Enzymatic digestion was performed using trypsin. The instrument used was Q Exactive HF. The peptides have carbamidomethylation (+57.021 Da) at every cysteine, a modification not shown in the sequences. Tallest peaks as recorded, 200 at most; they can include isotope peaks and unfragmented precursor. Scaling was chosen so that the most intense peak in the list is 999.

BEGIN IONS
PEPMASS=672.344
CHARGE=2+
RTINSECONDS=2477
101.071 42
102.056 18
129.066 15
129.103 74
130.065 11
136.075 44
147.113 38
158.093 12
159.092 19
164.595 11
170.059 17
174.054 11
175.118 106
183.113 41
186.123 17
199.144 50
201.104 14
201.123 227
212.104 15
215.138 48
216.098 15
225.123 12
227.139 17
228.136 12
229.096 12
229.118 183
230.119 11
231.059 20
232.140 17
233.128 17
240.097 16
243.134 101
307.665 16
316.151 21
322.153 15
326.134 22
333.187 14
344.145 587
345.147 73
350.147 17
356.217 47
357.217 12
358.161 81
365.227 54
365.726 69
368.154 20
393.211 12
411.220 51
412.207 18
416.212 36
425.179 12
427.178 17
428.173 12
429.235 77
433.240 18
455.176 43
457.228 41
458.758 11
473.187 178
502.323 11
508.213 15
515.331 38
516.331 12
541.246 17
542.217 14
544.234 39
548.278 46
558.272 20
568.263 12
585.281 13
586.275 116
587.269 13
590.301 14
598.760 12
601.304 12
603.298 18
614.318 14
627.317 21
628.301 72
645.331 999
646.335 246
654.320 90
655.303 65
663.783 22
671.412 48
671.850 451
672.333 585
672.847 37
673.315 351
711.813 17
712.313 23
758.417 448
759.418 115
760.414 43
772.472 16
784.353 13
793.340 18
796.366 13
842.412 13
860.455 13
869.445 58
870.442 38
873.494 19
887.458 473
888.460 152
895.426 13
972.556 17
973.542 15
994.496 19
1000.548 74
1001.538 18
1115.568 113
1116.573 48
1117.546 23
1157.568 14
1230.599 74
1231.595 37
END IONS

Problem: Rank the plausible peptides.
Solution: IDDIELPTNTGR
Probability correct: 99%

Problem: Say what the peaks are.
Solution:
mz,ion
645.33,y6
344.15,b3
887.46,y8
758.42,y7
646.34,y6 isotope
201.12,a2
229.12,b2
473.19,int. DDIE
888.46,y8 isotope
586.28,b5
759.42,y7 isotope
1115.57,y10
175.12,y1
243.13,int. IE
358.16,int. DIE
429.24,a4
1000.55,y9
1230.60,y11
345.15,b3 isotope
628.30,y6-NH3
869.45,y8-H2O
1116.57,y10 isotope
215.14,int. IE-CO
356.22,int. IEL
548.28,y5
457.23,b4
870.44,y8-H2O isotope
1231.60,y11 isotope
326.13,b3-H2O
627.32,y6-H2O
316.15,a3
231.06,int. DD
102.06,imm E
232.14,y2
216.10,int. TN
333.19,y3
568.26,b5-H2O
225.12,int. IE-H2O
357.22,int. IEL isotope
158.09,y1-NH3
230.12,b2 isotope

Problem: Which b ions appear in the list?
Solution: b2, b3, b4 and b5.